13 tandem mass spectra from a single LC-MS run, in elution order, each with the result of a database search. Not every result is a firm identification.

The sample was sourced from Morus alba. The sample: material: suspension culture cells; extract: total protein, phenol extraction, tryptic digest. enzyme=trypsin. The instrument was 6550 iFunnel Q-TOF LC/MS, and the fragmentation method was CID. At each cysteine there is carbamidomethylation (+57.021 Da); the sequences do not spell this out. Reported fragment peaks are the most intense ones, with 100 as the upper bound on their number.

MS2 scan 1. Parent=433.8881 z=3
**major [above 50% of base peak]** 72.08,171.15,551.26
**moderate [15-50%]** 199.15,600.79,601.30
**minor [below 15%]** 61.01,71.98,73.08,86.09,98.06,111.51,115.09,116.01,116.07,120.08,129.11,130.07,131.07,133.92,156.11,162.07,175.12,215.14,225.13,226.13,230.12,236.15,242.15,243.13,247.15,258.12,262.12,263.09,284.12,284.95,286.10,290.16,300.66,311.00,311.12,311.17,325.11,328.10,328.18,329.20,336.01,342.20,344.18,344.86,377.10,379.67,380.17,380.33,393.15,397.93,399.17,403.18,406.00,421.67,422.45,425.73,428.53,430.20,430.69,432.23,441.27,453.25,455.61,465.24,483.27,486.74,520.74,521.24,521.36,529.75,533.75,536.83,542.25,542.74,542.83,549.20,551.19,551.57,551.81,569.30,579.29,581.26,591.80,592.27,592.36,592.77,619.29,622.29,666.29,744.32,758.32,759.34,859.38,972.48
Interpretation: VVELTCDK(carb)HR
Est. probability: 80%
Alternatives: other [20%]
Assignments:
* 72.08 = imm. V
* 171.15 = a2+
* 551.26 = y8++
* 199.15 = b2+
* 601.30 = y9++ isotope
* 600.79 = y9++
* 486.74 = y7++
* 344.18 = int(ELT)
* 175.12 = y1+
* 215.14 = int(LT)
* 86.09 = imm. L/I
* 859.38 = y6+
* 592.27 = y9-NH3++
* 73.08 = imm. V isotope
* 972.48 = y7+
* 430.20 = y6++
* 542.74 = y8-NH3++
* 441.27 = b4+
* 542.25 = y8-H2O++
* 379.67 = y5++
* 483.27 = y3+
* 591.80 = y9-H2O++

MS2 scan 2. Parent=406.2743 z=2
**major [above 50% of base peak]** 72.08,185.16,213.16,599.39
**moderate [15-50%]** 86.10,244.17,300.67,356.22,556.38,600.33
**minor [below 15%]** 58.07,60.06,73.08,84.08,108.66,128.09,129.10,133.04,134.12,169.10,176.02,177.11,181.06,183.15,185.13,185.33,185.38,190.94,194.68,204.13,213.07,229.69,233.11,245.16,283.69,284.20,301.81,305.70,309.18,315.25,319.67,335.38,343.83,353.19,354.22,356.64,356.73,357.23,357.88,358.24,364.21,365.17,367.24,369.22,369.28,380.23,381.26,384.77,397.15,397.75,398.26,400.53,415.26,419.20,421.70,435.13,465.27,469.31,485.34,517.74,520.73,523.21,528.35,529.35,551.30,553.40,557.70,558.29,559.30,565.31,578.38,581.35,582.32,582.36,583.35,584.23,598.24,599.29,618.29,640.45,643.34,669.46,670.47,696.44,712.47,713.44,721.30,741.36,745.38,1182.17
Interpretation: VIALK(carb)PK
Est. probability: 70%
Alternatives: VLALK(carb)PK [20%]
Assignments, assuming the first:
* 185.16 = a2+
* 213.16 = b2+
* 599.39 = y5+
* 72.08 = imm. V
* 86.10 = imm. L/I
* 244.17 = y2+
* 712.47 = y6+
* 284.20 = b3+
* 185.13 = int(IA)
* 528.35 = y4+
* 129.10 = y1-H2O+
* 582.36 = y5-NH3+
* 469.31 = int(IALK(carb))

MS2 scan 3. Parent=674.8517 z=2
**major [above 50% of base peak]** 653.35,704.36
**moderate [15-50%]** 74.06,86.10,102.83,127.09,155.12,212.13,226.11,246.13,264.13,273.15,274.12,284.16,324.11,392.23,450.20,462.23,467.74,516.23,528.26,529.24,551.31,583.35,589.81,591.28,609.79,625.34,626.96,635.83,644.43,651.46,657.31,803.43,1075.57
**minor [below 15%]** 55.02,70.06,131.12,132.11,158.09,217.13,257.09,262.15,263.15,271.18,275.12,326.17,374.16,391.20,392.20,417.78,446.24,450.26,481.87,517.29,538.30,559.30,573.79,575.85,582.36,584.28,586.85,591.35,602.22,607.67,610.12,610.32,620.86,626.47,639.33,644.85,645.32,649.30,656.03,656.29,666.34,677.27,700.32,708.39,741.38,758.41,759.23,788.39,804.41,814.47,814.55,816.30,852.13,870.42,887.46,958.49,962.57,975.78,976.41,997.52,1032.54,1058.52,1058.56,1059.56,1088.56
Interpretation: LCTK(carb)VLEAESR
Est. probability: 90%
PTMs: carbamylation on K4; Monoisotopic mass: 1347.6817 Da; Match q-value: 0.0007
Assignments:
* 704.36 = y6+
* 86.10 = imm. L/I
* 246.13 = a2+
* 1075.57 = y9+
* 462.23 = y4+
* 591.28 = y5+
* 274.12 = b2+
* 803.43 = y7+
* 74.06 = imm. T
* 529.24 = b4-NH3+
* 528.26 = b4-H2O+
* 609.79 = y10-NH3++
* 666.34 = precursor-NH3++
* 391.20 = y3+
* 741.38 = b6-NH3+
* 958.49 = b8+
* 1059.56 = y9-NH3+ isotope
* 1058.56 = y9-NH3+
* 262.15 = y2+
* 158.09 = y1-NH3+
* 538.30 = y9++
* 887.46 = b7+
* 758.41 = b6+

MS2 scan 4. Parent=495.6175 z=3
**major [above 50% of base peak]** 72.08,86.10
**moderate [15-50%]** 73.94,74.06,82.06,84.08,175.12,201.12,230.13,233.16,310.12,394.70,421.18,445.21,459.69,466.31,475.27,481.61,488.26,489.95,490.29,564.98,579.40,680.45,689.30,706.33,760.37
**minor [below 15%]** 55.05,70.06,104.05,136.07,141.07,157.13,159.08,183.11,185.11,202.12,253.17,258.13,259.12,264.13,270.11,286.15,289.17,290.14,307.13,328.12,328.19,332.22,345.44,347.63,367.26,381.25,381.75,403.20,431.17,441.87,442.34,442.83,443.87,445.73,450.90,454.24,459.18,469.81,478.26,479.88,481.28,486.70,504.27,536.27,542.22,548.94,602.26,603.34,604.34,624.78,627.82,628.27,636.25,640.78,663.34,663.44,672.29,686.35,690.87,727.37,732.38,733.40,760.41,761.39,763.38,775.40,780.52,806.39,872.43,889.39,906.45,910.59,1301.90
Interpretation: IRPVLTVNK(carb)MDR
Est. probability: 90%
PTMs: carbamylation on K9; Monoisotopic mass: 1483.8293 Da; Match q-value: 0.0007
Assignments:
* 72.08 = imm. V
* 86.10 = imm. L/I
* 680.45 = b6+
* 489.95 = precursor-NH3+++
* 689.30 = y5-NH3+
* 466.31 = b4+
* 421.18 = y3+
* 579.40 = b5+
* 706.33 = y5+
* 445.21 = y7-NH3++
* 290.14 = y2+
* 403.20 = y6++
* 381.75 = b7-NH3++
* 104.05 = imm. M
* 381.25 = b7-H2O++
* 332.22 = b6-NH3++
* 906.45 = y7+
* 253.17 = b2-NH3+

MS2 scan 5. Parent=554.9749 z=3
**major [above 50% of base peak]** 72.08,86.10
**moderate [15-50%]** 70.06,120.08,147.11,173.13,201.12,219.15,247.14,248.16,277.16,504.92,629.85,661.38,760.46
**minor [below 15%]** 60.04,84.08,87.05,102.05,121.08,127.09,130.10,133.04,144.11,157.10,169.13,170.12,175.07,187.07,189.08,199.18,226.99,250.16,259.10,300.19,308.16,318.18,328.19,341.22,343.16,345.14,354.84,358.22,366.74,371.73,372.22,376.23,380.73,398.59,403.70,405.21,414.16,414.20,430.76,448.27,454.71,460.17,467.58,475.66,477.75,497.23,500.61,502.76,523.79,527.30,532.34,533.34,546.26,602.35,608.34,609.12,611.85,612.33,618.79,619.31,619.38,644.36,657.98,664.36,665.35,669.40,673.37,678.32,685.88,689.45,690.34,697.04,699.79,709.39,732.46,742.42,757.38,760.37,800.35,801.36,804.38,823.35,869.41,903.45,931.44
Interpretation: YIVENANVVETIK(carb)K
Est. probability: 85%
Alternatives: YIVENANVVETIKK(carb) [5%]
PTMs: carbamylation on K13; Monoisotopic mass: 1661.8988 Da; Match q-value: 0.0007
Assignments, assuming the first:
* 86.10 = imm. L/I
* 72.08 = imm. V
* 661.38 = y5+
* 277.16 = b2+
* 147.11 = y1+
* 760.46 = y6+
* 532.34 = y4+
* 380.73 = y6++
* 371.73 = y6-H2O++
* 84.08 = imm. K-NH3
* 690.34 = b6+
* 903.45 = b8+
* 644.36 = y11++
* 804.38 = b7+
* 372.22 = y6-NH3++
* 619.31 = b5+
* 343.16 = int(VEN)
* 376.23 = b3+
* 87.05 = imm. N

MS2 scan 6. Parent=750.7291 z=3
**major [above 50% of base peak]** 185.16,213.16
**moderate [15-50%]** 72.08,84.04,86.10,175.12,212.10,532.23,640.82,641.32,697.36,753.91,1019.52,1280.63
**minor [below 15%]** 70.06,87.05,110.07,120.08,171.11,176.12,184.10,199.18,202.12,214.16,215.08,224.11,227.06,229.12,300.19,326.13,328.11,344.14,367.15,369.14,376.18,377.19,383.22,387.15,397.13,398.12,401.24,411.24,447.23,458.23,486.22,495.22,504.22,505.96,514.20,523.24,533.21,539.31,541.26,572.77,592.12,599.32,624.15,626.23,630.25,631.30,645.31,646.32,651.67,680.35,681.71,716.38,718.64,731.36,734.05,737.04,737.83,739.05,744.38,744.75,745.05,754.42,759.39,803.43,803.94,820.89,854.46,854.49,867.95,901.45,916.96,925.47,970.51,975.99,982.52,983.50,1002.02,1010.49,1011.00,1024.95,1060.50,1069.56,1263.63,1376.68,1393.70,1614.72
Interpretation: LVSTS(fo)EVILPNSENTVGGHLR
Est. probability: 90%
PTMs: formylation on S5; Monoisotopic mass: 2249.1652 Da; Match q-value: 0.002
Assignments:
* 185.16 = a2+
* 213.16 = b2+
* 640.82 = y12++
* 86.10 = imm. L/I
* 1280.63 = y12+
* 1019.52 = y19++
* 697.36 = y13++
* 72.08 = imm. V
* 175.12 = y1+
* 753.91 = y14++
* 212.10 = int(PN)
* 925.47 = y17++
* 645.31 = b6+
* 383.22 = b4-H2O+
* 1011.00 = y19-NH3++
* 975.99 = y18++
* 916.96 = y17-NH3++
* 70.06 = imm. P
* 300.19 = b3+
* 539.31 = y5+
* 110.07 = imm. H
* 803.94 = y15++ isotope
* 745.05 = precursor-NH3+++
* 867.95 = y16++
* 744.38 = b7+
* 214.16 = b2+ isotope
* 716.38 = a7+
* 803.43 = y15++
* 982.52 = y9+
* 229.12 = int(EV)
* 176.12 = y1+ isotope
* 1393.70 = y13+
* 401.24 = b4+
* 1376.68 = y13-NH3+
* 1010.49 = y19-H2O++

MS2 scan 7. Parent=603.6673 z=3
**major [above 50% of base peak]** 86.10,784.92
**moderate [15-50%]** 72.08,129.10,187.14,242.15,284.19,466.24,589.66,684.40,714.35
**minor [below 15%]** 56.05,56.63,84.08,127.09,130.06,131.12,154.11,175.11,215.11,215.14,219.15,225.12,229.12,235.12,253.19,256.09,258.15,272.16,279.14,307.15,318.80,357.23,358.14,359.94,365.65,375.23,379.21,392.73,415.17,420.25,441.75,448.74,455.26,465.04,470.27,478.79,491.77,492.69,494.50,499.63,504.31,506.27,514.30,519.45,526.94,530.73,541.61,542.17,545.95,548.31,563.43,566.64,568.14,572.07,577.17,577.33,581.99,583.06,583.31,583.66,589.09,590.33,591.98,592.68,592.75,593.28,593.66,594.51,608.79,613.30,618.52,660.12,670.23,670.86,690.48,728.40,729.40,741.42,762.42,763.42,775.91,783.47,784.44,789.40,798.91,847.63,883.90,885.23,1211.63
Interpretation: LQGK(carb)KPWTLTFSFGR
Est. probability: 65%
Alternatives: LQGKK(carb)PWTLTFSFGR [15%]; other [20%]
Assignments, assuming the first:
* 86.10 = imm. L/I
* 242.15 = b2+
* 466.24 = y4+
* 714.35 = y6+
* 84.08 = imm. K-NH3
* 379.21 = y3+
* 590.33 = b10-NH3++
* 470.27 = b4+
* 307.15 = y5++
* 1211.63 = y10+
* 225.12 = b2-NH3+
* 175.11 = y1+
* 548.31 = b9++
* 613.30 = y5+
* 491.77 = b8++
* 215.11 = y2-NH3+
* 775.91 = y13-NH3++

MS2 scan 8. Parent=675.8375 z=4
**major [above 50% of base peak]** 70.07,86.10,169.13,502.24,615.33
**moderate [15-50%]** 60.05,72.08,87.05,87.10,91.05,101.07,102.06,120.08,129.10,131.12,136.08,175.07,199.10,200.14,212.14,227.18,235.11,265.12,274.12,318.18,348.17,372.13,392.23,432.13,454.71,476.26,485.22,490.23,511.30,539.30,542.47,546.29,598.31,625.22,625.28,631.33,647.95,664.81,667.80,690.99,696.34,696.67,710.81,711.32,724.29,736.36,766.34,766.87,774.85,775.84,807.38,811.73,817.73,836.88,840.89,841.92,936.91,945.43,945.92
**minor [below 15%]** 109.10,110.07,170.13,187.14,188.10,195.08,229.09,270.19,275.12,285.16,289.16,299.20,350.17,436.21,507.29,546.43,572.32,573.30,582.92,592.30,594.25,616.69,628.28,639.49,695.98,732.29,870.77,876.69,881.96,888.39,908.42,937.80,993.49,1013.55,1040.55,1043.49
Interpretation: LCGK(carb)IPVGGNLQSFDYTAYFHNR
Est. probability: 40%
Alternatives: other [60%]
Assignments:
* 86.10 = imm. L/I
* 70.07 = imm. P
* 502.24 = b4+
* 615.33 = b5+
* 945.43 = y16++
* 87.05 = imm. N
* 136.08 = imm. Y
* 710.81 = y11++
* 598.31 = b5-NH3+
* 274.12 = b2+
* 485.22 = b4-NH3+
* 807.38 = y6+
* 72.08 = imm. V
* 774.85 = y12++
* 101.07 = imm. Q
* 736.36 = y5+
* 120.08 = imm. F
* 766.34 = y12-NH3++
* 936.91 = y16-NH3++
* 87.10 = imm. L/I isotope
* 1043.49 = y18++
* 888.39 = y14++
* 110.07 = imm. H
* 908.42 = y7+
* 695.98 = y18+++
* 289.16 = y2+

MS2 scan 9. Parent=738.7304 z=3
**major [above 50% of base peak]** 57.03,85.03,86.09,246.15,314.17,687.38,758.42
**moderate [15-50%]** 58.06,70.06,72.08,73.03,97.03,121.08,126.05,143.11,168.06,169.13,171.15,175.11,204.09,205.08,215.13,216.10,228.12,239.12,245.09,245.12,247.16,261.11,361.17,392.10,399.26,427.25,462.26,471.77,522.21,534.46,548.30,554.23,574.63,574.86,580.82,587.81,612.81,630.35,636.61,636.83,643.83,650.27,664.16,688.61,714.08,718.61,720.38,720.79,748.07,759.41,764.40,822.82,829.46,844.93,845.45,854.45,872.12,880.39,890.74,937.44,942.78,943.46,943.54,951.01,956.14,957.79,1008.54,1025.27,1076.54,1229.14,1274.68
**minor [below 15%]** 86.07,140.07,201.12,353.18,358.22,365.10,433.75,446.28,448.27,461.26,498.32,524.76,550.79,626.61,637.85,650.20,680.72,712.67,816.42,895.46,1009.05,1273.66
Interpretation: VVDLVGDQDIPVIAAGGIVDAR + a sodium ion in place of a proton (+21.982 Da) (site open)
Est. probability: 90%
Assignments:
* 86.09 = imm. L/I
* 758.42 = y8+
* 246.15 = y2+
* 687.38 = y7+
* 314.17 = b3+
* 829.46 = y9+
* 427.25 = b4+
* 471.77 = y10++
* 1076.54 = b10+
* 171.15 = a2+
* 1008.54 = y20++
* 844.93 = y17++
* 399.26 = a4+
* 630.35 = y6+
* 951.01 = y19++
* 816.42 = y16++

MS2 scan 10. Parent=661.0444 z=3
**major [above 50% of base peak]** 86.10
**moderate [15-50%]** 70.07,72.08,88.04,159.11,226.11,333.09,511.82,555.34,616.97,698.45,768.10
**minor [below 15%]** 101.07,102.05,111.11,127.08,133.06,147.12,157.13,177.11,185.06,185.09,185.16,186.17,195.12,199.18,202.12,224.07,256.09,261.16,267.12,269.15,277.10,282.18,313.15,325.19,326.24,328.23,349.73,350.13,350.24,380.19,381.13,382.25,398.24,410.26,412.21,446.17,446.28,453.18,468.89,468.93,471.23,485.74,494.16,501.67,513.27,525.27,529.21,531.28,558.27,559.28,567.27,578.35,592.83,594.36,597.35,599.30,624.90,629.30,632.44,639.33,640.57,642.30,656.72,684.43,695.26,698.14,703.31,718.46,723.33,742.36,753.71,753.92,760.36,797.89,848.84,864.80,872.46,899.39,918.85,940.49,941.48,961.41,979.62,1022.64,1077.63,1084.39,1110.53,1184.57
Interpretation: DCGLTIVLSPQVPKIIGK(carb)
Est. probability: 30%
Alternatives: DCGLTIVLSPQVPK(carb)IIGK [10%]; other [60%]
Assignments, assuming the first:
* 86.10 = imm. L/I
* 511.82 = y9++
* 333.09 = b3+
* 698.45 = y6+
* 555.34 = y10++
* 72.08 = imm. V
* 88.04 = a1+
* 70.07 = imm. P
* 872.46 = b8+
* 642.30 = b6-H2O+
* 1022.64 = y9+
* 349.73 = y6++
* 328.23 = int(LTI)
* 529.21 = b5-H2O+
* 101.07 = imm. Q
* 325.19 = int(PQV)
* 313.15 = int(SPQ)
* 1184.57 = b11+
* 446.17 = b4+
* 941.48 = b9-H2O+

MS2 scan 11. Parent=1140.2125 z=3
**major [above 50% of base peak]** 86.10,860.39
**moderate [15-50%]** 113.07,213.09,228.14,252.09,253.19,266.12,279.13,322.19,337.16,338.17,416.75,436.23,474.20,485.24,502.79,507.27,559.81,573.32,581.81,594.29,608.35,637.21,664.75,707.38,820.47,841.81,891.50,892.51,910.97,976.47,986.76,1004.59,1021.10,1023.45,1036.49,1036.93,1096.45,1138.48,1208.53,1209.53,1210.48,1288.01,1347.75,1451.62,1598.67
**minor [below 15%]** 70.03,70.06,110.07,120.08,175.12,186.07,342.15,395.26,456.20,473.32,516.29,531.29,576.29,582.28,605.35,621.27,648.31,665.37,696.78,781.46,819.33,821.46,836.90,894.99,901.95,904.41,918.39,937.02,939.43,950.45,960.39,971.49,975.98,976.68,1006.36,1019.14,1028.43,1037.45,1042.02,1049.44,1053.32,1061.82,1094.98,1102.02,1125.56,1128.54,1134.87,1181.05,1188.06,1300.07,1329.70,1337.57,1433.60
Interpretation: no reliable match

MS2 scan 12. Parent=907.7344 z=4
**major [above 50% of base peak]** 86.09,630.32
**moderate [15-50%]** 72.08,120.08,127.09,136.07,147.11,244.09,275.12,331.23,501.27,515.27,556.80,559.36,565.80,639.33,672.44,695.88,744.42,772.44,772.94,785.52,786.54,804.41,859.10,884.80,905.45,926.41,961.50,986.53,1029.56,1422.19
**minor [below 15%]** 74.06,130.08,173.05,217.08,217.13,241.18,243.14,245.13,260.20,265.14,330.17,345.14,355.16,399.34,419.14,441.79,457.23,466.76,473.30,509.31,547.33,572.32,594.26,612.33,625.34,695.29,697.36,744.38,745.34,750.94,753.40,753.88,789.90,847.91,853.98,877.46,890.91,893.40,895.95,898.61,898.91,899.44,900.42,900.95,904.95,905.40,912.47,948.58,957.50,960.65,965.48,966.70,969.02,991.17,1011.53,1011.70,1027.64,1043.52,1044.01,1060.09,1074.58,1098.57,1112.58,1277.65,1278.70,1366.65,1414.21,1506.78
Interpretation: LIHHAVDSGVTFLDTSDLYGPFTNEILLGK(carb)ALK
Est. probability: 90%
PTMs: carbamylation on K30; Monoisotopic mass: 3626.8984 Da; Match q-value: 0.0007
Assignments:
* 86.09 = imm. L/I
* 630.32 = b12-H2O++
* 785.52 = y7+
* 120.08 = imm. F
* 565.80 = b11++
* 672.44 = y6+
* 556.80 = b11-H2O++
* 559.36 = y5+
* 961.50 = b18++
* 695.88 = b13++
* 515.27 = b10++
* 772.94 = y14++ isotope
* 639.33 = b12++
* 905.45 = b17++ isotope
* 147.11 = y1+
* 72.08 = imm. V
* 986.53 = y27+++
* 1029.56 = b10+
* 331.23 = y3+
* 1422.19 = b26++
* 772.44 = y14++
* 904.95 = b17++
* 753.40 = b14++
* 1027.64 = y9+
* 419.14 = int(DTSD)
* 898.61 = y8+
* 217.08 = int(DT)
* 1277.65 = b12+
* 744.38 = b14-H2O++
* 345.14 = int(TNE)
* 912.47 = b9-H2O+
* 130.08 = y1-NH3+
* 895.95 = b17-H2O++
* 245.13 = int(PF)
* 260.20 = y2+
* 853.98 = y15++
* 1112.58 = b11-H2O+
* 1011.53 = y18++

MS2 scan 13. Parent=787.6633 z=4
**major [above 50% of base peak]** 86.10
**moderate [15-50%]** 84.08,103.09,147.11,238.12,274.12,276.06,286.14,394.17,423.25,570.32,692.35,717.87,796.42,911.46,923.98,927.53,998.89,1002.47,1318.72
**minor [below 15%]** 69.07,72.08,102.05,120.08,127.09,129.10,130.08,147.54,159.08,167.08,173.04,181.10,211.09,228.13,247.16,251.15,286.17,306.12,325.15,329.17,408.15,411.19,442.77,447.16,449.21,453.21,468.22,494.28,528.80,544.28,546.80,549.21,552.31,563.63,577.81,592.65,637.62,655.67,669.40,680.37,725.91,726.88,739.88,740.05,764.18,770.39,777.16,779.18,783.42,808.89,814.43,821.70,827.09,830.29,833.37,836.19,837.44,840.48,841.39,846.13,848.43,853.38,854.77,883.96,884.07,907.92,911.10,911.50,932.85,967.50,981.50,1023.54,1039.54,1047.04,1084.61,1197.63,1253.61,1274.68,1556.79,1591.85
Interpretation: ICDGILNLLESHLIPSASSAESK(carb)VFYLK
Est. probability: 40%
Alternatives: other [60%]
Assignments:
* 86.10 = imm. L/I
* 147.11 = y1+
* 570.32 = y4+
* 796.42 = b14++
* 423.25 = y3+
* 274.12 = b2+
* 923.98 = b17++
* 927.53 = y7+
* 783.42 = precursor-NH3++++
* 827.09 = b23+++
* 669.40 = y5+
* 739.88 = b13++
* 129.10 = y1-H2O+
* 1591.85 = b14+
* 1039.54 = y8-NH3+
* 770.39 = y14-NH3++
* 72.08 = imm. V
* 967.50 = b18++
* 1197.63 = y10-NH3+
* 1556.79 = y14+
* 840.48 = y6+